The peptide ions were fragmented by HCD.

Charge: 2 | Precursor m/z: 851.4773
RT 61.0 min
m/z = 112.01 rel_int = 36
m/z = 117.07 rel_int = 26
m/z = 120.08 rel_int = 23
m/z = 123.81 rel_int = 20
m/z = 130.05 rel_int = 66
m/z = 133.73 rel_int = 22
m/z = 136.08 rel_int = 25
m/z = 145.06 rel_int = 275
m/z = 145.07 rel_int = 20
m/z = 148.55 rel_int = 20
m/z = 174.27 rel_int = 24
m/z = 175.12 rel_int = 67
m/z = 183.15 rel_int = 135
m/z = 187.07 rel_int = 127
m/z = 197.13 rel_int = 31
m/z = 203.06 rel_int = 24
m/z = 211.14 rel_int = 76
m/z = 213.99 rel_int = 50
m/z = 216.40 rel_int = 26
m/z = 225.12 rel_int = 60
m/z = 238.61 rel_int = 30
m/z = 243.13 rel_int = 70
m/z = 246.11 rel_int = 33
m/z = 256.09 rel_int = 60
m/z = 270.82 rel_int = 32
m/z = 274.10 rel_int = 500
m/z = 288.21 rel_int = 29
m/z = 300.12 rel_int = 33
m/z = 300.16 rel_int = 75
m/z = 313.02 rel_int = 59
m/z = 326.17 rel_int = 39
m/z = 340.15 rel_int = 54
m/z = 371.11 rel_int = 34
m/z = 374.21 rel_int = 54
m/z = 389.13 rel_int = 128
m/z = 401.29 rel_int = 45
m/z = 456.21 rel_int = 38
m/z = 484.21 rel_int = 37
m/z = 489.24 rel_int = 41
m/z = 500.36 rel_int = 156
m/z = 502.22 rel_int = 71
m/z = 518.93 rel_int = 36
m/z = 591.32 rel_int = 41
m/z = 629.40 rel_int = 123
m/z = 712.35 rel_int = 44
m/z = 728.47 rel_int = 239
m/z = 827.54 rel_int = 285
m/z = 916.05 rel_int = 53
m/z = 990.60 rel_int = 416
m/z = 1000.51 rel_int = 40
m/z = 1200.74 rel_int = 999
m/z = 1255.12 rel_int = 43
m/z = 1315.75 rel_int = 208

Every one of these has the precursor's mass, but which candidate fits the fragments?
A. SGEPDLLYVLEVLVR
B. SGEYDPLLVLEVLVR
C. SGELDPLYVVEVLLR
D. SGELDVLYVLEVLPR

C fits best.

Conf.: high
Annotated peaks:
- 1200.74: y10
- 274.10: b3
- 990.60: y8
- 827.54: y7
- 145.06: b2
- 728.47: y6
- 1315.75: y11
- 500.36: y4
- 183.15: int(PL-CO)
- 187.07: int(GE)
- 629.40: y5
- 211.14: int(PL)
- 300.16: int(GEL)
- 502.22: b5
- 243.13: int(EL)
- 175.12: y1
- 256.09: b3-H2O
- 225.12: int(EL-H2O)
- 374.21: int(PLY)
- 401.29: y3
- 712.35: b7
- 489.24: int(DPLY)
- 326.17: int(LDP)
- 484.21: b5-H2O
- 246.11: a3
- 288.21: y2
- 117.07: a2
- 136.08: Y immonium